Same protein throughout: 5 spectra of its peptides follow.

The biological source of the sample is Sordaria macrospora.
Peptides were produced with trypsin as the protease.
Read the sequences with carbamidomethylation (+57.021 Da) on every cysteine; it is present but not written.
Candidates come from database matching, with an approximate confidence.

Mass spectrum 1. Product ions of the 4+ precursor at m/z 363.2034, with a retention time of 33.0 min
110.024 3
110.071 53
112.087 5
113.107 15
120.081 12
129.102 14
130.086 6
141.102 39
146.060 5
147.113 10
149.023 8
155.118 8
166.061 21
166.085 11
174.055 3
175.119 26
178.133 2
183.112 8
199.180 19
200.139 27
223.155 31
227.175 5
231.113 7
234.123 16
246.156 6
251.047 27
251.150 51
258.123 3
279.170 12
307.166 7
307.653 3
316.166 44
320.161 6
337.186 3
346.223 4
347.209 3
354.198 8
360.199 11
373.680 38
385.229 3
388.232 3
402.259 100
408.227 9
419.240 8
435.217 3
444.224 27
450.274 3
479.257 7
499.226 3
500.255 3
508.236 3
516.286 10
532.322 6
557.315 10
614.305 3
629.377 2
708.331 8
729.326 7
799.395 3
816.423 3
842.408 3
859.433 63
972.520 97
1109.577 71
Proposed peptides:
- NLIHILDNDARR	99%
Labelled peaks:
175.119: y1
402.259: y3
316.166: y5(2+)
373.680: y6(2+)
859.433: y7
972.520: y8
1109.577: y9
408.227: y10(3+)
385.229: y3-17
500.255: y4-17
614.305: y5-17
307.653: y5-17(2+)
729.326: y6-17
842.408: y7-17
200.139: a2
199.180: LI-28 internal
223.155: IH-28 internal
227.175: LI internal
251.150: IH internal
479.257: HILD internal
110.071: immonium H
112.087: immonium R-17

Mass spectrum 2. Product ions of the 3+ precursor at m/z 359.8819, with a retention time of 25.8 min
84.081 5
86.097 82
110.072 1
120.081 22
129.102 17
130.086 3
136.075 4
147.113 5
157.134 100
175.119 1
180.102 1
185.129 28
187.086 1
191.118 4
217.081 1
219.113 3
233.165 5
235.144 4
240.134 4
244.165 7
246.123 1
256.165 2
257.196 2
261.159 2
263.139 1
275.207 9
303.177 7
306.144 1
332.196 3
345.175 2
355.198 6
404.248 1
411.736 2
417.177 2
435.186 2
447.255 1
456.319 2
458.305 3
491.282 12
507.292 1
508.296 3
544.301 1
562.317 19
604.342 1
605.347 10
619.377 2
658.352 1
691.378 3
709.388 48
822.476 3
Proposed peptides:
- ALAIFASEKK	99%
Labelled peaks:
147.113: y1
275.207: y2
404.248: y3
491.282: y4
562.317: y5
709.388: y6
355.198: y6(2+)
822.476: y7
411.736: y7(2+)
447.255: y8(2+)
185.129: b2
256.165: b3
129.102: y1-18
130.086: y1-17
257.196: y2-18
544.301: y5-18
691.378: y6-18
157.134: a2
191.118: FA-28 internal
217.081: SE internal
219.113: FA internal
233.165: IF-28 internal
261.159: IF internal
306.144: FAS internal
332.196: AIF internal
345.175: SEK internal
435.186: FASE internal
84.081: immonium K-17
86.097: immonium L/I
120.081: immonium F

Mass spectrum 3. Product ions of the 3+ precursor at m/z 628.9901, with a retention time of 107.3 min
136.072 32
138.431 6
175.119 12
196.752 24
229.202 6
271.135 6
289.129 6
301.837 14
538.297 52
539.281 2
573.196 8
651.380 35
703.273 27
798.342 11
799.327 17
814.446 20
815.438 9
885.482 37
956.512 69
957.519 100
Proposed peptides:
- QEAMENIIAAYISYLR	90%
Labelled peaks:
175.119: y1
538.297: y4
651.380: y5
814.446: y6
885.482: y7
956.512: y8
703.273: b6
798.342: b7-18
799.327: b7-17

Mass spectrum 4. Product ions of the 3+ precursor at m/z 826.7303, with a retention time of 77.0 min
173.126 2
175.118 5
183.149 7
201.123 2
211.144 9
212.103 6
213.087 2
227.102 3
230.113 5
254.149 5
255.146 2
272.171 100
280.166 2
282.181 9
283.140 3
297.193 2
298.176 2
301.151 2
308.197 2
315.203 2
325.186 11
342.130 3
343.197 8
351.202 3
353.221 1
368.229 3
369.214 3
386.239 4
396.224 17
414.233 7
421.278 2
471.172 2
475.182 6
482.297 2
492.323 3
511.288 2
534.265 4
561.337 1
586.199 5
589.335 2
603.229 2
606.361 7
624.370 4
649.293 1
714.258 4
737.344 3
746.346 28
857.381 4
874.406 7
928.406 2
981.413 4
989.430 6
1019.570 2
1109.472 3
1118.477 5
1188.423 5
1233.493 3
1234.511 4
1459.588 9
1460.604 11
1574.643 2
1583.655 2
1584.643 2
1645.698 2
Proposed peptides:
- AASLAPLPLANPEDEDQPDFDPR	99%
Labelled peaks:
175.118: y1
272.171: y2
534.265: y4
649.293: y5
746.346: y6
874.406: y7
989.430: y8
1118.477: y9
1233.493: y10
1459.588: y12
230.113: b3
343.197: b4
414.233: b5
511.288: b6
624.370: b7
255.146: y2-17
857.381: y7-17
212.103: b3-18
325.186: b4-18
396.224: b5-18
606.361: b7-18
315.203: a4
386.239: a5
173.126: SL-28 internal
183.149: PL-28 internal
201.123: SL internal
211.144: PL internal
213.087: PD internal
227.102: PE internal
282.181: LAP internal
283.140: ANP internal
308.197: PLP internal
342.130: PED internal
369.214: SLAP internal
421.278: PLPL internal
471.172: PEDE internal
475.182: PDFD internal
586.199: PEDED internal
714.258: PEDEDQ internal
1460.604: y12 iso1

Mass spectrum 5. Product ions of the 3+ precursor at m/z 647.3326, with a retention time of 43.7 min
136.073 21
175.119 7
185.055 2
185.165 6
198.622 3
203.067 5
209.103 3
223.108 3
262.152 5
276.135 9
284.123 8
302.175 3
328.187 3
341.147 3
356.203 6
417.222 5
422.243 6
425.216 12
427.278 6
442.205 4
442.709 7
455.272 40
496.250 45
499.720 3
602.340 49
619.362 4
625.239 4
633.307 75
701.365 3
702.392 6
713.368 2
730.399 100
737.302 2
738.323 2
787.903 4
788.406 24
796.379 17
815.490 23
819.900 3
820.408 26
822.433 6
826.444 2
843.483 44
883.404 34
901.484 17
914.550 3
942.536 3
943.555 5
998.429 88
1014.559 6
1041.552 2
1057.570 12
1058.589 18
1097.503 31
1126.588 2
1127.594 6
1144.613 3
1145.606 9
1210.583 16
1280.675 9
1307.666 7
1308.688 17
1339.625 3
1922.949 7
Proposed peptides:
- RAQVFQLVDSYHAYSR	99%
Labelled peaks:
175.119: y1
262.152: y2
425.216: y3
496.250: y4
633.307: y5
796.379: y6
883.404: y7
442.205: y7(2+)
998.429: y8
499.720: y8(2+)
1097.503: y9
1210.583: y10
356.203: b3
455.272: b4
602.340: b5
730.399: b6
843.483: b7
422.243: b7(2+)
942.536: b8
1057.570: b9
1144.613: b10
1307.666: b11
713.368: b6-17
826.444: b7-17
1126.588: b10-18
1127.594: b10-17
427.278: a4
815.490: a7
914.550: a8
185.055: DS-18 internal
203.067: DS internal
209.103: HA internal
276.135: FQ internal
328.187: LVD internal
136.073: immonium Y

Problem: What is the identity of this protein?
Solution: Nuclear pore complex protein (SMACR_08474, A0A8S8ZLP7).

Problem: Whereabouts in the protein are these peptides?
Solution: RAQVFQLVDSYHAYSR (73-88), AASLAPLPLANPEDEDQPDFDPR (316-338), QEAMENIIAAYISYLR (541-556), NLIHILDNDARR (583-594), ALAIFASEKK (908-917).

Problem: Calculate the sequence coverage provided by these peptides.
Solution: They account for 77 of the protein's 941 residues (8%).